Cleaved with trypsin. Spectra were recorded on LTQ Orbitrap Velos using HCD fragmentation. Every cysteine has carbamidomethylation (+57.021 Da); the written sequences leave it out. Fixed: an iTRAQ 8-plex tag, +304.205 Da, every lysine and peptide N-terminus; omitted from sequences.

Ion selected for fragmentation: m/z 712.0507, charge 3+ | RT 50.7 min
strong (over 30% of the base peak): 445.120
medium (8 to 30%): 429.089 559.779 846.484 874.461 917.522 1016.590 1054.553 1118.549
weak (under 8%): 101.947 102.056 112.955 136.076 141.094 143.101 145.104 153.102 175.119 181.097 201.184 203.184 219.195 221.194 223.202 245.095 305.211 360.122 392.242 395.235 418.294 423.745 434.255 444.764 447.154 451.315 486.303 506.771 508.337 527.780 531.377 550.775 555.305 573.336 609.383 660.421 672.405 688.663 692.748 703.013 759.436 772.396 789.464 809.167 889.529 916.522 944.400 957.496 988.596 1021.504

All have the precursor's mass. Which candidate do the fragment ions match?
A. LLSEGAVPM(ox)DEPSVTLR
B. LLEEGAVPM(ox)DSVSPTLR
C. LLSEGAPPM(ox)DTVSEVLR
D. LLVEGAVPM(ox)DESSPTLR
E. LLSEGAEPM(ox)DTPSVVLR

B, peptide LLEEGAVPM(ox)DSVSPTLR. Matched b and y ions: 4 for A, 16 for B, 3 for C, 5 for D and 3 for E.

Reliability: very strong
Fragment matches:
102.06 imm. E
175.12 y1
245.10 int. PM(ox)
305.21 whole tag
360.12 int. PM(ox)D
418.29 b1
447.15 int. PM(ox)DS
486.30 y4
527.78 y10-CH4SO++
531.38 b2
550.78 y10-H2O++
559.78 y10++
573.34 y5
660.42 b3
672.41 y6
759.44 y7
789.46 b4
846.48 b5
874.46 y8
889.53 a6
917.52 b6
957.50 y9-CH4SO
988.60 a7
1016.59 b7
1021.50 y9
1054.55 y10-CH4SO
1118.55 y10